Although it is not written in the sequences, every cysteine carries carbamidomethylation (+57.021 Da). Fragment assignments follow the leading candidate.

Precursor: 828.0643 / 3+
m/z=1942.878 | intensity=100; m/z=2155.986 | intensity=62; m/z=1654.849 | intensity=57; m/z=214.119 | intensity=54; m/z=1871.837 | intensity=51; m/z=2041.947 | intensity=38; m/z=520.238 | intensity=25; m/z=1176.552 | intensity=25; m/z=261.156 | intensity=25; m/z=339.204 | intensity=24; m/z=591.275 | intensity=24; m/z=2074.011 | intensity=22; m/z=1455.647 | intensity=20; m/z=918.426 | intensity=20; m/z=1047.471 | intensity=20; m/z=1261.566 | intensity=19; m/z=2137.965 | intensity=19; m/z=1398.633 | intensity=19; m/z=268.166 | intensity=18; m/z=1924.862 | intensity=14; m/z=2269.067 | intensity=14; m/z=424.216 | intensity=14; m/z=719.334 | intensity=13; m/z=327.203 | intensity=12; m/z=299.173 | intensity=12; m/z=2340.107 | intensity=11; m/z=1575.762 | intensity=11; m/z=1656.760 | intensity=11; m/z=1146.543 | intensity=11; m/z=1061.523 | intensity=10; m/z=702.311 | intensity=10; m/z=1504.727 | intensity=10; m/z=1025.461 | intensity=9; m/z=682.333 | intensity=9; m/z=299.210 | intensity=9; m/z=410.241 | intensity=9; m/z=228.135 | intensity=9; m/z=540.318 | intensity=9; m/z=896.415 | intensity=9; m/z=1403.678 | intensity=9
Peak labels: 261.156 (y3 +GGK) | 520.238 (y6 +GSD) | 591.275 (y7 +A) | 719.334 (y8 +Q) | 918.426 (y10 +AQ) | 1047.471 (y11 +E) | 1146.543 (y12 +V) | 1261.566 (y13 +D) | 1398.633 (y14 +H) | 1455.647 (y15 +G) | 1871.837 (y19) | 1942.878 (y20 +A) | 2041.947 (y21 +V) | 2155.986 (y22 +N) | 2269.067 (y23 +L) | 2340.107 (y24 +A) | 214.119 (b3 +AAA) | 327.203 (b4 +L) | 540.318 (b6 +NV) | 702.311 (y8-NH3) | 1924.862 (y20-H2O) | 2137.965 (y22-H2O) | 424.216 (b5-NH3) | 299.210 (a4) | 228.135 (internal LN) | 299.173 (internal ALN)
Best candidate: AAALNVASESLGHDVEAQQAGSDGGK
Match probability: 0.99
Mods: none
Molecular formula: C101H164N32O41
Calculated monoisotopic mass: 2481.1732 Da
Error: -0.8 ppm
Matched intensity: 73%
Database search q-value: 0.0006
Protein match: Uncharacterized protein (SMACR_08461, A0A8S8ZEN4)
Measured neutral mass: 2481.171 Da

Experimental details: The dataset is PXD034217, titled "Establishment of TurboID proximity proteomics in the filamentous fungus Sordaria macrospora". Taxonomy: Sordaria macrospora. Recorded for this sample: material: mycelium; medium: Sordaria Westergaard's medium with 50 nM biotin and 40 mg/L arginine; time: 4 days growth; treatment: biotin boost 10 µM, 30 min; extract: biotin affinity purification (Strep-Tactin). The protease used was trypsin. Tandem mass spectra were obtained on Q Exactive HF. Processing: isotope clusters collapsed and converted to charge 1; other peaks left as measured.